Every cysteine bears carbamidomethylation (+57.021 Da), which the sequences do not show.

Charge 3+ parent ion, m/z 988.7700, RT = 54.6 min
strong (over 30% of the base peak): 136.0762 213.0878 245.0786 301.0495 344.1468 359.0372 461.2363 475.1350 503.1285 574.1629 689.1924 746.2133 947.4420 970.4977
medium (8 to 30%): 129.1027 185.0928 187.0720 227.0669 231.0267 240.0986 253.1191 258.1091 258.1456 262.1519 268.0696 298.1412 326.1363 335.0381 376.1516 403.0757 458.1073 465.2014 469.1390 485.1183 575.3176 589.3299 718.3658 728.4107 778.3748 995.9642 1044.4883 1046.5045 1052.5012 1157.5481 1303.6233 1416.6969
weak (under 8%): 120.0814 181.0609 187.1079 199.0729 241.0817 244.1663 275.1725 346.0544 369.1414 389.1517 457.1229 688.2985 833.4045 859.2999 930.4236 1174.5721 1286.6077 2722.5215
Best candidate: EDVCADGLLGEEQMIEQVNDEKGEQK via the M+1 peak
Conf.: 90%
Elemental formula: C120H195N33O50S2 | Theoretical neutral mass: 2962.3172 Da | Explained intensity: 34% | Bonds covered: 14 of 25 | Observed mass: 2963.288 Da (M+1 peak) | Residues whose order the peaks leave open: E1-D2, C4-L8, G10-M14, G23-E24, Q25-K26
Marked peaks: 344.1468 (b3), 245.0786 (b2), 461.2363 (y4), 947.4420 (y8), 227.0669 (b2-H2O), 995.9642 (y17(2+)), 718.3658 (y6), 1303.6233 (y11), 1046.5045 (y9), 1052.5012 (y18(2+)), 326.1363 (b3-H2O), 589.3299 (y5), 1416.6969 (y12), 258.1456 (y2-NH3), 1157.5481 (y10-NH3), 129.1027 (y1-H2O), 1286.6077 (y11-NH3), 1174.5721 (y10), 389.1517 (int EQM), 833.4045 (y7), 275.1725 (y2), 930.4236 (y8-NH3)

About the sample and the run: Sample source (organism): Homo sapiens. The sample was digested using trypsin. Fragmentation technique: HCD.